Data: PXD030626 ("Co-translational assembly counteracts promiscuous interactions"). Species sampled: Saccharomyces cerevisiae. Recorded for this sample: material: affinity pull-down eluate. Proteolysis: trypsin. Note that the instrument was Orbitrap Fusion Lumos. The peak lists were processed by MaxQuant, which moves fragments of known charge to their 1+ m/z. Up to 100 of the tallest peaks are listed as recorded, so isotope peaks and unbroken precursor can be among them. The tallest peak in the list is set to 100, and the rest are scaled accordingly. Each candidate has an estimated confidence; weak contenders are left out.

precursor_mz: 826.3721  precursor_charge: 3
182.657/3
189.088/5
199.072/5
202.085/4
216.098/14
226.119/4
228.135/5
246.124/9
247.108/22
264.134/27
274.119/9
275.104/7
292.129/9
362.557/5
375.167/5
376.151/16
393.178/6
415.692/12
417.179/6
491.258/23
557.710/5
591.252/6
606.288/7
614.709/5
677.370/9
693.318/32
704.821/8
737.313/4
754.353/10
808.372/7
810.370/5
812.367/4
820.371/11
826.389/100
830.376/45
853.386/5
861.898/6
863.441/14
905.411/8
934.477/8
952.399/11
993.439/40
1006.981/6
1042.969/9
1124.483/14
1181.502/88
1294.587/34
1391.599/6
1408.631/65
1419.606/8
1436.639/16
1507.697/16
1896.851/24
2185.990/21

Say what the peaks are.
1181.502	y10
1408.631	y12
830.376	y7
993.439	y8
1294.587	y11
693.318	y6
264.134	a2
1896.851	y17
491.258	y4
2185.990	y20
1507.697	y13
376.151	b3-NH3
1124.483	y9
216.098	int(SQ)
415.692	y7++
820.371	precursor-H2O+++
952.399	b9-H2O
754.353	y13++
292.129	b2
1042.969	y19++
274.119	b2-H2O
905.411	y16++
704.821	y12++
275.104	b2-NH3
606.288	y5
393.178	b3
861.898	y15++
591.252	y10++
1391.599	y12-NH3
189.088	int(TS)
375.167	b3-H2O
228.135	int(QV)
853.386	y15-NH3++
812.367	y7-H2O
737.313	b7-H2O

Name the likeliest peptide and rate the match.
QYTSTSSSQVNLGMYHSDTNTR (confidence 99%)